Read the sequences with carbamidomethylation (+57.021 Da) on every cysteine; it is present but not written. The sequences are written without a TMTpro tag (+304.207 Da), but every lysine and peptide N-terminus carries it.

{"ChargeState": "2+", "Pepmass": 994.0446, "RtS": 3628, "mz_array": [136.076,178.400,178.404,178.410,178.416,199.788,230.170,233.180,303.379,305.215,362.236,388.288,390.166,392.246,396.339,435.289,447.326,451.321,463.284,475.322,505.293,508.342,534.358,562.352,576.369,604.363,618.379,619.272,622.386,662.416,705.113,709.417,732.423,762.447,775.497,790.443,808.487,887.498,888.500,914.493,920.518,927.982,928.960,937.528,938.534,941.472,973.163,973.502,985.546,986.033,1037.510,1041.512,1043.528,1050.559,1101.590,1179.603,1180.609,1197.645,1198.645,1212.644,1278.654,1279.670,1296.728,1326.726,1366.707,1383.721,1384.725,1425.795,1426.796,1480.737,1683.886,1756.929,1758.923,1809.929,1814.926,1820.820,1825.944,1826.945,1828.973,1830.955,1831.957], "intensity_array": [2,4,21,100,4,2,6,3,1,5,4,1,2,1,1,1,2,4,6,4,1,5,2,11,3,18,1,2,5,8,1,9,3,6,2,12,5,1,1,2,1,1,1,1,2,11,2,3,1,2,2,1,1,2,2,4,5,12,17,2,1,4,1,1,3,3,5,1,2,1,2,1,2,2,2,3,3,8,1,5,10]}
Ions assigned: {"604.36": "b3", "1198.65": "y8 iso1", "1197.65": "y8", "790.44": "b4", "709.42": "y4", "762.45": "a4", "1180.61": "y8-NH3", "622.39": "y3", "808.49": "y5", "508.34": "y2", "305.22": "intact tag", "475.32": "b2", "362.24": "b1", "451.32": "y1", "1179.60": "b7", "576.37": "a3", "1383.72": "y9", "1366.71": "y9-NH3", "390.17": "internal-PYE", "1050.56": "b6", "136.08": "immonium Y", "447.33": "a2", "888.50": "b5 iso1", "937.53": "y6", "887.50": "b5"}
Best match: GLEWPYEVSNGK, probability 99%
PTMs: only the fixed ones
Formula: C79[13C]14H141N17[15N]4O26
Monoisotopic mass: 1986.0708 Da
Explained intensity: 33%
Backbone bonds with an ion: 11 of 11
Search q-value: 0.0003
Organism: Homo sapiens
Specificity: one end was not made by the enzyme
Order not shown by the fragments: none

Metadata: The biological material was derived from Homo sapiens. Experimental condition: strain: HCT116; material: cell lysate; extract: soluble fraction after 48-58 °C heat gradient; multiplexed treatments: water control, O-acetyl-ADP-ribose, ADP-ribose, nicotinamide, NAD, AMP (1 mM each). Peptides were produced with trypsin as the protease. Spectra from Orbitrap Fusion Lumos, fragmentation method HCD.